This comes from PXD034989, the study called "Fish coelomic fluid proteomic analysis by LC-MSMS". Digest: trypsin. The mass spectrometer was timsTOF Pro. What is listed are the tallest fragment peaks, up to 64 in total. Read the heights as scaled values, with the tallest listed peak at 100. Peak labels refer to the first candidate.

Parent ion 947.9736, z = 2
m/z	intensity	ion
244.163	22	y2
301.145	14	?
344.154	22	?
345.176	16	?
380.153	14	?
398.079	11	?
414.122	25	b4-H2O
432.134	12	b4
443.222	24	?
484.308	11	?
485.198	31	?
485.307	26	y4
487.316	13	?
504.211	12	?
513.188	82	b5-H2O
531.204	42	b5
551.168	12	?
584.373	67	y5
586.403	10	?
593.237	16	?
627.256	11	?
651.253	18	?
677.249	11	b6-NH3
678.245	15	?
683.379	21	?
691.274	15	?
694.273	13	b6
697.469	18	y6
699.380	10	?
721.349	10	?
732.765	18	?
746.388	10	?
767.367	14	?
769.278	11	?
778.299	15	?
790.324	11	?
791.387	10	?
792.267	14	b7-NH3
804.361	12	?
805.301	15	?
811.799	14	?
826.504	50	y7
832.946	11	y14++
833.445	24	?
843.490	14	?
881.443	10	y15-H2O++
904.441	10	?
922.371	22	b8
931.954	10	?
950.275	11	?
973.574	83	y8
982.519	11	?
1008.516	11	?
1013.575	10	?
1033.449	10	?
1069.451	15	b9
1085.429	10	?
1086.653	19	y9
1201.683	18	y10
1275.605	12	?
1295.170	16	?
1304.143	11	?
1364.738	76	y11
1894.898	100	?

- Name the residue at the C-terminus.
  Lysine, written K.

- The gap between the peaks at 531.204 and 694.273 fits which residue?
  Gap 163.069: tyrosine (Y), residue mass 163.063.

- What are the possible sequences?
  * DDNSVYDLFELVQIPK (prob. 99%)

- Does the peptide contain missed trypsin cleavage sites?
  There are none.

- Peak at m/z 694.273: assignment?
  That peak, m/z 694.273, is b6: the first 6 residues (DDNSVY), charge 1+.